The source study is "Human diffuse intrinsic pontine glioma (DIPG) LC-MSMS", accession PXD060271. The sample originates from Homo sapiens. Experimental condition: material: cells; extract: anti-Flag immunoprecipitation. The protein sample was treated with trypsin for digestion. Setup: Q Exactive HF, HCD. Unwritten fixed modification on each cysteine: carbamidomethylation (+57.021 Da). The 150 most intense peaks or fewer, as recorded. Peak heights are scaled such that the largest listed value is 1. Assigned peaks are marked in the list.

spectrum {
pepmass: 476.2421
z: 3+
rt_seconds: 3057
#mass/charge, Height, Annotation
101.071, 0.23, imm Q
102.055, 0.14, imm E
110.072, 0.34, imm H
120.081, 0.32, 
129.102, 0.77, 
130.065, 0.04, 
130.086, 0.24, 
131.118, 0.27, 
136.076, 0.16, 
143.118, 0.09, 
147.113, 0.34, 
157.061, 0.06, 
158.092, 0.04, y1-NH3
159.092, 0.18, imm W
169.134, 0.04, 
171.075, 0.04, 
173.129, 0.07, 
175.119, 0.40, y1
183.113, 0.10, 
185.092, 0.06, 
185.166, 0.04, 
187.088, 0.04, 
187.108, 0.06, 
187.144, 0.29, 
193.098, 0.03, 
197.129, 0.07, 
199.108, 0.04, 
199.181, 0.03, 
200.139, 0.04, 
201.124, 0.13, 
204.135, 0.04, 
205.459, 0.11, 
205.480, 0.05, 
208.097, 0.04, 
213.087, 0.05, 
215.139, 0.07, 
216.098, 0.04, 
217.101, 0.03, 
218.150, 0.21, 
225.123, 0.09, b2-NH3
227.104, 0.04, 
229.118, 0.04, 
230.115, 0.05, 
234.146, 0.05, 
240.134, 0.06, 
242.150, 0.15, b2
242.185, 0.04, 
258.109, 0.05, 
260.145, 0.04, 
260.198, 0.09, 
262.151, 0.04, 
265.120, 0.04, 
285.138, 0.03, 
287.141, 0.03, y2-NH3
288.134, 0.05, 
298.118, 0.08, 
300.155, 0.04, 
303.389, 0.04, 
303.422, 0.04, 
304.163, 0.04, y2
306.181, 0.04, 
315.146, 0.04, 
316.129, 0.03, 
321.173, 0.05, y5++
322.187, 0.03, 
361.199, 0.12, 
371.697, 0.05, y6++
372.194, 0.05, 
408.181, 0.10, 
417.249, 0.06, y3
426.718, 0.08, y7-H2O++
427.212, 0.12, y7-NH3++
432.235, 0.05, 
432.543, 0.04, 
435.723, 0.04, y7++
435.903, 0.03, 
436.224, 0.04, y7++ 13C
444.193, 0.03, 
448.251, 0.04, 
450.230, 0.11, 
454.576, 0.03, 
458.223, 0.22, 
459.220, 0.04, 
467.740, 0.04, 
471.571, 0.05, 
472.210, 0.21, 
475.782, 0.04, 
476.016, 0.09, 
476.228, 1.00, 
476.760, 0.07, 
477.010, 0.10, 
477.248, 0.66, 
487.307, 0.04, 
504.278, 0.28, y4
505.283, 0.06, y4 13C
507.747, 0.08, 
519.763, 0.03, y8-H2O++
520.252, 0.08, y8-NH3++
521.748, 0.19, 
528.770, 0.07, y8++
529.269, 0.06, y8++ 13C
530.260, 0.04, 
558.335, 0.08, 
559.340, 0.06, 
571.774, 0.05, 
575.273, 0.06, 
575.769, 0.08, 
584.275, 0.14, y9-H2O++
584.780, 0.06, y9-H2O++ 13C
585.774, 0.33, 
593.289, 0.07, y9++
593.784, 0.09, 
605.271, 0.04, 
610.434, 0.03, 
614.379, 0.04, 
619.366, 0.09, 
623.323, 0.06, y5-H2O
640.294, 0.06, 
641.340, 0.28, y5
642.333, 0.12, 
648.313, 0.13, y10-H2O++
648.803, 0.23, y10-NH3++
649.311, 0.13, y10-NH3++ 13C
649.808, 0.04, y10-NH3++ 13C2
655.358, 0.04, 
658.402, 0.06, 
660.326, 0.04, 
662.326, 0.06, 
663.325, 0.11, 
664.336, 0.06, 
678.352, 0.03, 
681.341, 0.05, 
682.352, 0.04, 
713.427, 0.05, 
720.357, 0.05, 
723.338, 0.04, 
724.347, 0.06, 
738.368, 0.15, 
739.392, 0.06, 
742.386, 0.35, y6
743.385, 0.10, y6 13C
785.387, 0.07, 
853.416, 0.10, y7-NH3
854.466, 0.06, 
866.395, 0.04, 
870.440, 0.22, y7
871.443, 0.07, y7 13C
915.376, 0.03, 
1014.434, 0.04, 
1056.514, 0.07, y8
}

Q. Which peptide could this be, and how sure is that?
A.
1. LQEWQTHSLER (prob. 99%)

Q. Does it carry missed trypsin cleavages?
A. None.

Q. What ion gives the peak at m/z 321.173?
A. The peak at m/z 321.173 belongs to y5++, i.e. the last 5 residues (HSLER), charge 2+.

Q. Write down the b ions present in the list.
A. b2.

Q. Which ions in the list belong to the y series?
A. y1, y2, y3, y4, y5, y6, y7, y8 and y9.